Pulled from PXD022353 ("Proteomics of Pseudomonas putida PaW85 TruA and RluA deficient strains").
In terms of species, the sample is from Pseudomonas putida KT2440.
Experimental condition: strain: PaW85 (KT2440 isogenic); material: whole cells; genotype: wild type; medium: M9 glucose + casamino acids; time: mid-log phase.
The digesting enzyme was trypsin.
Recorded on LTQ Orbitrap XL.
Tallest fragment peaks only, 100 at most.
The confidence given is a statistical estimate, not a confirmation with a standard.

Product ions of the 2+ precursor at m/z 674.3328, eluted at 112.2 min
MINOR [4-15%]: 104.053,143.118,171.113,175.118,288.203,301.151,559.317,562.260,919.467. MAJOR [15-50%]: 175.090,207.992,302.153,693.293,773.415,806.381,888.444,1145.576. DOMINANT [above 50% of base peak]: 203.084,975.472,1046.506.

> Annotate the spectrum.
m/z 104.05: imm. M
m/z 143.12: AV-CO internal
m/z 171.11: AV internal
m/z 175.09: a2
m/z 175.12: y1
m/z 203.08: b2
m/z 288.20: y2
m/z 302.15: b3
m/z 559.32: y5
m/z 773.42: y7
m/z 888.44: y8
m/z 975.47: y9
m/z 1046.51: y10
m/z 1145.58: y11

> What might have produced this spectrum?
MAVASDVDAAELR
Reliability: 99%

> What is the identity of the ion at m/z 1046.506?
m/z 1046.506 is due to y10, that is, the last 10 residues (ASDVDAAELR), charge 1+.

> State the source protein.
Pyrroline-5-carboxylate reductase (proI, Q88CT5), residues 214 to 226.

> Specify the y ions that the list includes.
y1, y2, y5, y7, y8, y9, y10 and y11.